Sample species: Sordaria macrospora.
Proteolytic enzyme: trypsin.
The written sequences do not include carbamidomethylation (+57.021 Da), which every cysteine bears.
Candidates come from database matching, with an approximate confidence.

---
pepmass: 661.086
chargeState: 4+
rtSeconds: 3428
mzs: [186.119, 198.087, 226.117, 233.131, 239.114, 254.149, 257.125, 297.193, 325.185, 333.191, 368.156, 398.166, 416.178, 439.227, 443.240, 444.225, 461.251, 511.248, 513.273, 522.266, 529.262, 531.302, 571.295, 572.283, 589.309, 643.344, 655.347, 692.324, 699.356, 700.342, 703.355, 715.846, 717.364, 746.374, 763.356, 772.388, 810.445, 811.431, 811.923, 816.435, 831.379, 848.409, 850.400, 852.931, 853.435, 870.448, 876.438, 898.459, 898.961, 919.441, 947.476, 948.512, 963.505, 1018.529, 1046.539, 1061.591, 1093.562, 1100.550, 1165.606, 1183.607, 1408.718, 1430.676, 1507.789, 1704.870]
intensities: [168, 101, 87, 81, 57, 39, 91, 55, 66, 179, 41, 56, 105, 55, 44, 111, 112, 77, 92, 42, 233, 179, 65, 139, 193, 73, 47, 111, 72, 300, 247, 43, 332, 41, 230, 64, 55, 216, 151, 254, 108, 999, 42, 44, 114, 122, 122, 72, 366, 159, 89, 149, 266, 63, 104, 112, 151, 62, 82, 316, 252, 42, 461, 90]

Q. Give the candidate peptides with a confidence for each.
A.
#1 N(deam)GDKIYAIAVHPGAVNTAMQQQWK - 99%

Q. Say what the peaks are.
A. internal PGA 226.12, internal QQ 257.13, internal PGAV 325.19, y(2) 333.19, b(4)-H2O 398.17, b(4) 416.18, internal PGAVN 439.23, y(3)-H2O 443.24, y(3)-NH3 444.23, y(3) 461.25, b(5)-H2O 511.25, b(5) 529.26, y(4)-H2O 571.30, y(4)-NH3 572.28, y(4) 589.31, b(6) 692.32, y(5)-NH3 700.34, y(5) 717.36, b(7) 763.36, b(16)++ 811.43, y(6)-NH3 831.38, y(6) 848.41, b(17)-H2O++ 852.93, b(17)-NH3++ 853.44, b(8) 876.44, y(7) 919.44, b(9) 947.48, b(10) 1046.54, b(11)-H2O 1165.61, b(11) 1183.61, b(14) 1408.72, b(15) 1507.79, b(17)-H2O 1704.87

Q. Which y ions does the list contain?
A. y2, y3, y4, y5, y6 and y7.

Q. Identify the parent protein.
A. Uncharacterized protein (SMACR_03183, A0A8S8ZYU0), residues 217 to 240.